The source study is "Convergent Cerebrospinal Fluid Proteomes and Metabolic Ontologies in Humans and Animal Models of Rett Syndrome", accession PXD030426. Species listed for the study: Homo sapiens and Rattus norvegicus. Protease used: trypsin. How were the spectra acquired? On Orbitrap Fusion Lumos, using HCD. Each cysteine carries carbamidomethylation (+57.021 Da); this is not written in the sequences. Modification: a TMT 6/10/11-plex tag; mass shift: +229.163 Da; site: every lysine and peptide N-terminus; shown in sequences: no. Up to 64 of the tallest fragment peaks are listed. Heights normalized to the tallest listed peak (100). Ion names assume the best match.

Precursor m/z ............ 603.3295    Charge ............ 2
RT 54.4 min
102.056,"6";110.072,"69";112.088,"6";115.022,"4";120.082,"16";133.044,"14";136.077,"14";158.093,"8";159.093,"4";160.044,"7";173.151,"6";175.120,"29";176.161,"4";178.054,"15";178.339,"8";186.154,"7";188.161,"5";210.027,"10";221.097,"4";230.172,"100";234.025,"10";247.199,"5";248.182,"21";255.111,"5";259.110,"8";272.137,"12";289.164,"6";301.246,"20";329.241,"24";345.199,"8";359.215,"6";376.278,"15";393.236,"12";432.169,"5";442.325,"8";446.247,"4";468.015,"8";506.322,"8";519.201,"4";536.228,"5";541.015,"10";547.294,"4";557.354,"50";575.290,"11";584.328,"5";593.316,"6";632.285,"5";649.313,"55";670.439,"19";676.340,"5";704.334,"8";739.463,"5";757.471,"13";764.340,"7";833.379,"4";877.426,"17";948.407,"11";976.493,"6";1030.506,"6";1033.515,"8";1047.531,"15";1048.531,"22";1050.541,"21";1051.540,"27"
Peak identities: 175.120 is y1; 289.164 is y2; 536.228 is y4; 649.313 is y5; 764.340 is y6; 877.426 is y7; 329.241 is b1; 442.325 is b2; 557.354 is b3; 670.439 is b4; 757.471 is b5; 158.093 is y1-NH3; 272.137 is y2-NH3; 432.169 is y3-NH3; 519.201 is y4-NH3; 632.285 is y5-NH3; 739.463 is b5-H2O; 301.246 is a1; 112.088 is immonium R-NH3; 133.044 is immonium C(cam); 230.172 is whole tag
Candidate: VLDLSCNR
ID confidence: 99%
Could also be: n/a
Mods: only the fixed ones; Chemical formula: C47[13C]4H89N14[15N]O16S; Monoisotopic mass: 1204.6437 Da; Share of listed intensity explained: 47%; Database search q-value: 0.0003; Source protein: Monocyte differentiation antigen CD14 (CD14, P08571); Residues: 301-308; Residues whose order the peaks leave open: none